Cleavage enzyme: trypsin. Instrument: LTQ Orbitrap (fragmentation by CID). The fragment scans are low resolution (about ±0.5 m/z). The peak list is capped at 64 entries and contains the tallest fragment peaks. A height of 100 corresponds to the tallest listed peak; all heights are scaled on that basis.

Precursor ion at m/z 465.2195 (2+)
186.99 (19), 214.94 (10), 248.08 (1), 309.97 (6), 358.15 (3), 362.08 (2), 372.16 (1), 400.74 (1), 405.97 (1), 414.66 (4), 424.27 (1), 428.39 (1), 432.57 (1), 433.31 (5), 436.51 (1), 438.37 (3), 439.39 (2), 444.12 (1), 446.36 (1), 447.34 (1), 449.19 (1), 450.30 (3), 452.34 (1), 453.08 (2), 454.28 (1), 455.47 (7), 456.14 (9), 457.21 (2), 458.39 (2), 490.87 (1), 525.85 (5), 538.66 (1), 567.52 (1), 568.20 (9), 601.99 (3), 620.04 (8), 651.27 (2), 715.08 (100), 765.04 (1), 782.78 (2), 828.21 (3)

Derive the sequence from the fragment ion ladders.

Taking the precursor at m/z 465.2195 with its charge of 2+, we get a neutral mass of 928.424 Da.

From a start of water plus a proton (19.018), the y ions read from the C-terminal end:
y2 309.97: +290.95 = perhaps C(+57.02) + M, or K/Q + Y (order unknown)
y4 568.20: +258.23 = perhaps E + E
y5 715.08: +146.88 = perhaps F, or M(+15.99)
y6 828.21: +113.13 = L/I
Intact peptide (MH+) less the final y ion: 101.22 = T

Here is the b series, read from the N-terminus and starting from a proton (1.007):
b2 214.94: +213.93 = perhaps D + V, or L/I + T (order unknown)
b(n) 620.04: +405.10 = a gap, left open
Delta mass, final b ion to full peptide (MH+ minus water): 291.38 = perhaps C(+57.02) + M, or K/Q + Y (order unknown)

Reading, N- to C-terminus: TL[gap 146.88][gap 258.23][gap 290.95] (unresolved stretches are given as masses). Each L may be isoleucine.

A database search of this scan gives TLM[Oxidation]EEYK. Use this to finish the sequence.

146.88 = M[Oxidation] (calculated 147.035)
258.23 = EE (calculated 258.085)
290.95 = YK (calculated 291.158)
Calculated mass 928.421 Da; observed 928.424 Da.

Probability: 99%
Annotation:
a2	186.99
b2	214.94
y2	309.97
y5^2	358.15
y6^2	414.66
precursor-H2O^2	456.14
y4	568.20
b5-H2O	601.99
b5	620.04
y5	715.08
y6	828.21